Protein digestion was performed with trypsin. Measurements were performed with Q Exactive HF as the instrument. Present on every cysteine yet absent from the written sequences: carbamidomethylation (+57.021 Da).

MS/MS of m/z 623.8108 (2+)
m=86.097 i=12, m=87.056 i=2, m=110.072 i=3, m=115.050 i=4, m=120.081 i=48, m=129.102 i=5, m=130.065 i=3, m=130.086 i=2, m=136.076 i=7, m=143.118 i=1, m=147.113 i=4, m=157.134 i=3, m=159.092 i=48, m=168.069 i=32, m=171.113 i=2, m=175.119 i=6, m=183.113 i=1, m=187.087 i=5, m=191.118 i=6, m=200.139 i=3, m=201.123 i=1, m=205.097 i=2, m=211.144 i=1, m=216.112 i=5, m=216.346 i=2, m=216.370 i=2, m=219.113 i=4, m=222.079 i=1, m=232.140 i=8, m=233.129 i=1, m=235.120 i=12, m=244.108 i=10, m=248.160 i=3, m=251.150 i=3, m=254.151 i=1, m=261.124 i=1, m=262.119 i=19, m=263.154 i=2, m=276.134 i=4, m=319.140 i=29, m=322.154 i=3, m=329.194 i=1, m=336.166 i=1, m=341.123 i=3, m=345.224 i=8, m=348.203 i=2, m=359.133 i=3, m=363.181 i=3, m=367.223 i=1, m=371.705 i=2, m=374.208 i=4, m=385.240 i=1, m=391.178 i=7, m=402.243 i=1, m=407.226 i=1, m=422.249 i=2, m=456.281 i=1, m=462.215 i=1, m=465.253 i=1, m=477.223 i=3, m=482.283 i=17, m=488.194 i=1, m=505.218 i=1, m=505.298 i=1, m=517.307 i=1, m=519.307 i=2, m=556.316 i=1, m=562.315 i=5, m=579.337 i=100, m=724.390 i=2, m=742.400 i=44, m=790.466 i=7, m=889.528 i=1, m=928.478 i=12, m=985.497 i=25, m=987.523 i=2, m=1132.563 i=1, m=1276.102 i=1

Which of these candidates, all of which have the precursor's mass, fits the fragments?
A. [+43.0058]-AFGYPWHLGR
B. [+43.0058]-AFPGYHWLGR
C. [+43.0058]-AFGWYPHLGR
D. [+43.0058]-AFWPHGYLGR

C, namely [+43.0058]-AFGWYPHLGR.

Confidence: 0.85
Fragment assignments: 86.097 is imm L/I; 87.056 is a1; 110.072 is imm H; 115.050 is b1; 120.081 is imm F; 136.076 is imm Y; 143.118 is internal-LG-CO; 159.092 is imm W; 171.113 is internal-LG; 175.119 is y1; 205.097 is internal-FG; 232.140 is y2; 233.129 is internal-YP-CO; 235.120 is internal-PH; 244.108 is b2-H2O; 251.150 is internal-HL; 261.124 is internal-YP; 262.119 is b2; 319.140 is b3; 345.224 is y3; 348.203 is internal-PHL; 371.705 is y6(2+); 391.178 is internal-FGW; 465.253 is y4-NH3; 477.223 is a4; 482.283 is y4; 505.218 is b4; 562.315 is y5-NH3; 579.337 is y5; 742.400 is y6; 928.478 is y7; 985.497 is y8; 1132.563 is y9